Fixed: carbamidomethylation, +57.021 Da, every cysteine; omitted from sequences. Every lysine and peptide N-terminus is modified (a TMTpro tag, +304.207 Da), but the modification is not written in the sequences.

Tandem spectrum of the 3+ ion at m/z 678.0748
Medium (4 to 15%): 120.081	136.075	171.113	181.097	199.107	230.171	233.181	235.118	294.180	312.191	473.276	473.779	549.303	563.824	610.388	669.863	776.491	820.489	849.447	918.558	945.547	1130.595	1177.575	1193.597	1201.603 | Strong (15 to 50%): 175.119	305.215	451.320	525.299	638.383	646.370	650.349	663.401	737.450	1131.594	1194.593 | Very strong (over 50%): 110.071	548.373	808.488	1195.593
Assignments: 110.071 [Imm-H]; 136.075 [Imm-Y]; 171.113 [internal VA]; 181.097 [internal PT-H2O]; 199.107 [internal PT]; 235.118 [internal HP]; 294.180 [internal PTL-H2O]; 305.215 [whole tag]; 312.191 [internal PTL]; 451.320 [y1]; 473.276 [b6²⁺]; 525.299 [b2]; 548.373 [y2]; 610.388 [a3]; 638.383 [b3]; 646.370 [y3-NH3]; 663.401 [y3]; 737.450 [b4]; 776.491 [y4]; 808.488 [b5]; 945.547 [b6]
Peptide candidates: {"GYLVAHPTLIDPK": "99%"}
Modifications: only the fixed ones; Error: +0.6 ppm; Matched intensity: 66%; Bonds covered: 9 of 12; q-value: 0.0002; Protein's organism: Homo sapiens

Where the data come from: The sample comes from Homo sapiens. Recorded for this sample: material: cells. The protease used was trypsin. The peptide ions were fragmented by HCD.